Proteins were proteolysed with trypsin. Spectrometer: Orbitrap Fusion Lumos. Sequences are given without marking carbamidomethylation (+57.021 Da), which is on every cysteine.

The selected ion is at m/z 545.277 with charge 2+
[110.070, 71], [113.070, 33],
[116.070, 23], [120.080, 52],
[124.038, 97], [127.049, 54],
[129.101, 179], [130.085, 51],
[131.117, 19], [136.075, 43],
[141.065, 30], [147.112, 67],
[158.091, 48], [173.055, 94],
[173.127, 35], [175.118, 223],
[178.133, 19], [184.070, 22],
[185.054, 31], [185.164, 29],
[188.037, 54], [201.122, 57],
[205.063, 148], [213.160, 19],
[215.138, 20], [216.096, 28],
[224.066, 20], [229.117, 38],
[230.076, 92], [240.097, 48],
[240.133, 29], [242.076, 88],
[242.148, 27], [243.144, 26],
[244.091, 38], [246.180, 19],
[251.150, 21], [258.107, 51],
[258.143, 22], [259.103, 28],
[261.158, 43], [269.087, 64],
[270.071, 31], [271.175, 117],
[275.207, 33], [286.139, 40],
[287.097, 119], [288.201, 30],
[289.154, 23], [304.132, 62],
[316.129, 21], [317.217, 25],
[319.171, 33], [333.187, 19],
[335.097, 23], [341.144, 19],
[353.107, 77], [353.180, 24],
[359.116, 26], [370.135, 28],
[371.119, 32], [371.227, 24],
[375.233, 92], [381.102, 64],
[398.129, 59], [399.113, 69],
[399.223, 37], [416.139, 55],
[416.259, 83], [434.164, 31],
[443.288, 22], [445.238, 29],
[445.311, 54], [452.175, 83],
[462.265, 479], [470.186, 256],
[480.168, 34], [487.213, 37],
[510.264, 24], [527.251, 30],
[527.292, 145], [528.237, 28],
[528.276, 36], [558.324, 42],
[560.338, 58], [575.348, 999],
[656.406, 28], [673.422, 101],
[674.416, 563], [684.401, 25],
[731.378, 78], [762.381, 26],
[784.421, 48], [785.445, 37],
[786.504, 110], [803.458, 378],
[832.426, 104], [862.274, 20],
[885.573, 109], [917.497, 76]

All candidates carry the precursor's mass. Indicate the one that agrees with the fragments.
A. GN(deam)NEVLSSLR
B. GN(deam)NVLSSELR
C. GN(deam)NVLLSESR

A, peptide GN(deam)NEVLSSLR.

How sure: 98%
Interpreted peaks: 158.091 y1-NH3 | 173.055 b2 | 173.127 internal LS-CO | 175.118 y1 | 185.164 internal VL-CO | 201.122 internal LS | 213.160 internal VL | 216.096 internal NE-CO | 229.117 internal EV | 230.076 internal N(deam)N | 244.091 internal NE | 259.103 a3 | 269.087 b3-H2O | 270.071 b3-NH3 | 271.175 y2-NH3 | 287.097 b3 | 288.201 y2 | 359.116 internal N(deam)NE | 375.233 y3 | 398.129 b4-H2O | 399.113 b4-NH3 | 416.139 b4 | 445.238 y4-NH3 | 462.265 y4 | 558.324 y5-NH3 | 575.348 y5 | 656.406 y6-H2O | 674.416 y6 | 785.445 y7-H2O | 803.458 y7 | 917.497 y8